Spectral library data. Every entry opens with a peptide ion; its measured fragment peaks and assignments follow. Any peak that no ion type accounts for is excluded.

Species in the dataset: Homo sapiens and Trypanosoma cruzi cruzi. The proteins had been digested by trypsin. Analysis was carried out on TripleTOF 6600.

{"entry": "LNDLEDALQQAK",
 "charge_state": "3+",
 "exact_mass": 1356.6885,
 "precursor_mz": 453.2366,
 "peakList": [[102.055, 0.044, "immonium E"], [129.102, 0.086, "y1-18"], [147.115, 0.115, "y1"], [201.123, 0.057, "y2-17"], [218.150, 0.117, "y2"], [228.133, 0.050, "b2"], [230.079, 0.044, "ND internal"], [242.149, 0.039, "LQ internal"], [326.133, 0.054, "b3-17"], [328.196, 0.108, "y3-18"], [329.181, 0.114, "y3-17"], [343.159, 0.773, "b3"], [346.207, 0.106, "y3"], [358.159, 0.037, "DLE internal"], [428.248, 0.069, "a4"], [439.226, 0.082, "b4-17"], [456.251, 0.482, "b4"], [457.241, 0.669, "y4-17"], [472.205, 0.053, "NDLE internal"], [473.192, 0.041, "DLED internal"], [474.267, 1.000, "y4"], [570.322, 0.042, "y5-17"], [585.292, 0.069, "b5"], [587.352, 0.607, "y5"], [658.389, 0.141, "y6"], [682.307, 0.064, "b6-18"], [700.317, 0.361, "b6"], [754.325, 0.091, "b7-17"], [771.355, 0.108, "b7"], [773.414, 0.232, "y7"], [902.453, 0.053, "y8"]]}
Confidence: near certain, 99%

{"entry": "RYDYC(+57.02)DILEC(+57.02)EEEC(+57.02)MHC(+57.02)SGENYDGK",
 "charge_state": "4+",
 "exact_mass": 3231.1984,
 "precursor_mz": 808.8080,
 "peakList": [[129.103, 0.037, "y1-18"], [133.045, 0.048, "immonium C(cam)"], [136.075, 0.062, "immonium Y"], [204.134, 0.120, "y2"], [243.134, 0.034, "LE internal"], [290.083, 0.039, "EC(+57.02) internal"], [319.156, 0.051, "y3"], [435.196, 0.070, "b3"], [482.227, 0.037, "y4"], [596.268, 0.051, "y5"], [598.264, 0.074, "b4"], [758.299, 0.053, "b5"], [782.333, 0.040, "y7"], [869.366, 0.075, "y8"], [873.321, 1.000, "b6"], [986.404, 0.646, "b7"], [1029.393, 0.155, "y9"], [1071.491, 0.061, "a8"], [1099.482, 0.217, "b8"], [1123.891, 0.032, "y18^2"], [1166.449, 0.121, "y10"], [1200.539, 0.033, "a9"], [1228.539, 0.089, "b9"], [1297.477, 0.036, "y11"], [1457.536, 0.058, "y12"], [1697.583, 0.035, "y14-18"], [1715.590, 0.059, "y14"], [1826.658, 0.033, "y15-18"], [1844.653, 0.114, "y15"], [2004.695, 0.109, "y16"], [2115.731, 0.100, "y17-18"], [2133.748, 0.136, "y17"]]}
Confidence: near certain, 99%